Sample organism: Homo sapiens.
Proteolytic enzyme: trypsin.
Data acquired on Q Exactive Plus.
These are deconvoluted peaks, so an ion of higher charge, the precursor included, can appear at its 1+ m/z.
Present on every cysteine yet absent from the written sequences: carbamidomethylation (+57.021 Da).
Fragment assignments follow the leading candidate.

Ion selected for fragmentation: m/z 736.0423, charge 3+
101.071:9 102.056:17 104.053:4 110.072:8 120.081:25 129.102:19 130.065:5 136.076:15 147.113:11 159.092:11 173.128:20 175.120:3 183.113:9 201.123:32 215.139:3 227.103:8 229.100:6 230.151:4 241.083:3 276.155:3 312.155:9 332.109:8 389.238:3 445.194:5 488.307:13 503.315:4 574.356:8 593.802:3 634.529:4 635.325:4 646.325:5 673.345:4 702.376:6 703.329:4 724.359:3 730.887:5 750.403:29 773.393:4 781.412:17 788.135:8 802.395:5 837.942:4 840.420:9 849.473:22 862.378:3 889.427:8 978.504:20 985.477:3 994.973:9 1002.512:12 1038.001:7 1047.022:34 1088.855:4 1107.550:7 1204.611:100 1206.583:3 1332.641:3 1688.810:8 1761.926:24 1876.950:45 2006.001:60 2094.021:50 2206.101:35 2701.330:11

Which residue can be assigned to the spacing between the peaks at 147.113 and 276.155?
The step is 129.042; glutamate (E) has residue mass 129.043 and matches it.

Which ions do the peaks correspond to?
ion	m/z
Q immonium	101.071
E immonium	102.056
F immonium	120.081
y1-H2O	129.102
y1	147.113
a2	173.128
b2-H2O	183.113
b2	201.123
LT internal	215.139
PE internal	227.103
TK internal	230.151
y2	276.155
b3-H2O	312.155
SED internal	332.109
y3	389.238
b4	445.194
y4	488.307
y10-H2O++	593.802
y12++	730.887
y6	750.403
y13++	781.412
b14++	802.395
y14++	837.942
y7	849.473
y8	978.504
b9-NH3	985.477
b9	1002.512
y18-H2O++	1038.001
y18++	1047.022
y9	1107.550
y10	1204.611
y15	1761.926
y16	1876.950
y17	2006.001
p	2206.101

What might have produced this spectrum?
LSEDSLTKQPEEVFDVLEK (99%)

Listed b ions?
b2, b4, b9 and b14.